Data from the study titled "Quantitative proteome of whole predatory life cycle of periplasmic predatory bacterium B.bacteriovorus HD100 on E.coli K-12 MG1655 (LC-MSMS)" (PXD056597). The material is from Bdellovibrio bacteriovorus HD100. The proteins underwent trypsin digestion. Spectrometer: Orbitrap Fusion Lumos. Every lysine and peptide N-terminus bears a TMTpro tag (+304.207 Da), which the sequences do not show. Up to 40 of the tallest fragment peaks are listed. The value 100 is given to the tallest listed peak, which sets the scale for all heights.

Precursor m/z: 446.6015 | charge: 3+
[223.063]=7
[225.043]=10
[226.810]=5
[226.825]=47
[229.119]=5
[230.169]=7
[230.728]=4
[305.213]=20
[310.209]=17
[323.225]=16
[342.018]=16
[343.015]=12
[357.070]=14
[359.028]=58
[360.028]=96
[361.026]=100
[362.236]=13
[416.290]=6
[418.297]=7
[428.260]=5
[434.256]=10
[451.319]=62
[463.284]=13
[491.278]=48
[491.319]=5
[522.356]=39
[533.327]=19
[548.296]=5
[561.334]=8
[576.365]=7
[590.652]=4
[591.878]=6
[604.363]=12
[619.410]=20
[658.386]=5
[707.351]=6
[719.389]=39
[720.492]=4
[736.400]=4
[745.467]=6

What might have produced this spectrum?
GEIDPAK, probability 99%

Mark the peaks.
y1 at 451.32, y2 at 522.36, y3 at 619.41, y3^2 at 310.21, b1 at 362.24, b2 at 491.28, b3 at 604.36, b4 at 719.39, a2 at 463.28, a3 at 576.37, tag ion at 305.21

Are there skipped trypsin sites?
No site was missed.

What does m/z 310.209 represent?
Identity of m/z 310.209: y3^2 - the last 3 residues (PAK), charge 2+.

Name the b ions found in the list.
b1, b2, b3 and b4.